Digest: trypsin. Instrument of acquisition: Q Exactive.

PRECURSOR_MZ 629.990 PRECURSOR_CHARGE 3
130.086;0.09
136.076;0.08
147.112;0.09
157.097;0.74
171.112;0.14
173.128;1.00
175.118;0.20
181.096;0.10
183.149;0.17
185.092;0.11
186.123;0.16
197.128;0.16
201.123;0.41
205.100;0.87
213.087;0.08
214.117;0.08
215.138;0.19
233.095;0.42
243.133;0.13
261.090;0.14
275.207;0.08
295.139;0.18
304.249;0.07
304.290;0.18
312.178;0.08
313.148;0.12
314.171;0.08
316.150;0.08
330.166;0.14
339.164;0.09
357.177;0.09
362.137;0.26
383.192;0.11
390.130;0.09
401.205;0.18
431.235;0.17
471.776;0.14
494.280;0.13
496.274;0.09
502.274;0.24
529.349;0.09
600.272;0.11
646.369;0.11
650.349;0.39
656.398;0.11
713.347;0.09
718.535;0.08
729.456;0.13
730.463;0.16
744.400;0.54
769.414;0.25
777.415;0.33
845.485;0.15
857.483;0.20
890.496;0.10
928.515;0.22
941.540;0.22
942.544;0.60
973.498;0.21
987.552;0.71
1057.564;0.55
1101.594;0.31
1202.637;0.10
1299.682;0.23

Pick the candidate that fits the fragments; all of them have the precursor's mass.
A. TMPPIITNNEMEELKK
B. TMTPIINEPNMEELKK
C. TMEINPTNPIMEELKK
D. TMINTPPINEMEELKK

Answer: C
Compare the matched b and y ions: 5 for A, 5 for B, 13 for C and 5 for D.

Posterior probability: 0.99
Ions assigned: y1-NH3 130.086, y1 147.112, a2 205.100, b2 233.095, y2 275.207, int NPT-H2O 295.139, int NPT 313.148, int EIN-H2O 339.164, int EIN 357.177, b3 362.137, int MEE 390.130, y8^2 494.280, y5 646.369, y11^2 650.349, int PIMEEL 713.347, y6 777.415, y7 890.496, y8 987.552, y9 1101.594, y10 1202.637, y11 1299.682